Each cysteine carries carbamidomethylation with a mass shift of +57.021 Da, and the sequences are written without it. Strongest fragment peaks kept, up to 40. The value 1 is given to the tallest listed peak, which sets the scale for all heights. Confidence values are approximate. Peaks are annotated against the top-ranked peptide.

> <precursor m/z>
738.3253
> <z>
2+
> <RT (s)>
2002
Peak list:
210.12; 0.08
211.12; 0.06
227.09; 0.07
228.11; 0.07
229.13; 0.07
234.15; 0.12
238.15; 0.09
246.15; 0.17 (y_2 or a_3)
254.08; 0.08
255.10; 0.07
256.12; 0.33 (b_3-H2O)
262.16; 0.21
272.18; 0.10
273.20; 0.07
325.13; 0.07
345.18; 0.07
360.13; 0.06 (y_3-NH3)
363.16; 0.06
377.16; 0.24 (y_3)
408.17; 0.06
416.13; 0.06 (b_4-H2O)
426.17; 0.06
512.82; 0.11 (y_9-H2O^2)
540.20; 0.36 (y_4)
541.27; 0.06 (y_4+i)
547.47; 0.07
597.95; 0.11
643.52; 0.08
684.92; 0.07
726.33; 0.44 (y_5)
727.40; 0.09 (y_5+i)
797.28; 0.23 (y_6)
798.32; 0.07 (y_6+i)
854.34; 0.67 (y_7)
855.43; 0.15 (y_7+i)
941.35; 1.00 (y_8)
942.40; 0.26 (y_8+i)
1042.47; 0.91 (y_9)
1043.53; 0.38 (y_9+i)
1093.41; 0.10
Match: ATTCTSGAWYMAR [99%]
Molecular formula: C62H94N18O20S2; Matched intensity: 75%; Backbone bonds with an ion: 7 of 12; Protein: Urease subunit alpha (ureC, P77837); Position in protein: 170-182

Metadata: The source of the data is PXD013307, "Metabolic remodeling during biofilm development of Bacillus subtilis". Sample organism: Bacillus subtilis subsp. subtilis NCIB 3610 = ATCC 6051 = DSM 10. Recorded for this sample: strain: NCIB 3610; material: pellicle biofilm cells; time: 28 h. Proteolysis was carried out with trypsin. Fragment ions were generated by HCD. Expect fragment mass errors of up to 0.5 m/z.